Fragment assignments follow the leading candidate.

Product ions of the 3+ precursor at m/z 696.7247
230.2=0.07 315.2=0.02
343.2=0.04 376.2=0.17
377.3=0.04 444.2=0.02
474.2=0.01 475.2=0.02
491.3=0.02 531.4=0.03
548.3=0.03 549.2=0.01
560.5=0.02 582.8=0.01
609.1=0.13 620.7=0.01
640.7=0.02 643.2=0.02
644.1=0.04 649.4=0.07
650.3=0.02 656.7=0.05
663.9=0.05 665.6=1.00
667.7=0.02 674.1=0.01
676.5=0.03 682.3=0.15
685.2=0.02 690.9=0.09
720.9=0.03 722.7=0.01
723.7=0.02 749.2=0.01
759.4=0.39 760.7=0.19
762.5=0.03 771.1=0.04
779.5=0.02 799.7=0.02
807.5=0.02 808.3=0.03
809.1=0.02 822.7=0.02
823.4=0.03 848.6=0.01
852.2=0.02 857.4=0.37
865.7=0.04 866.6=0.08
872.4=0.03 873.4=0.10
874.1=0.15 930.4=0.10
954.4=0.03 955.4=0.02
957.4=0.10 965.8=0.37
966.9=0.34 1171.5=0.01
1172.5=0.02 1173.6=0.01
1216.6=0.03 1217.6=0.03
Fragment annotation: none made
Assignment: no confident match
Neutral mass: 2087.152 Da

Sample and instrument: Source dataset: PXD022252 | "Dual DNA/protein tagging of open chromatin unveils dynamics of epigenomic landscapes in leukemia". The sample comes from Homo sapiens. The digesting enzyme was trypsin. The mass spectrometer used was LTQ Orbitrap, with CID as the fragmentation method. MS2 resolution: low (0.5 m/z tolerance).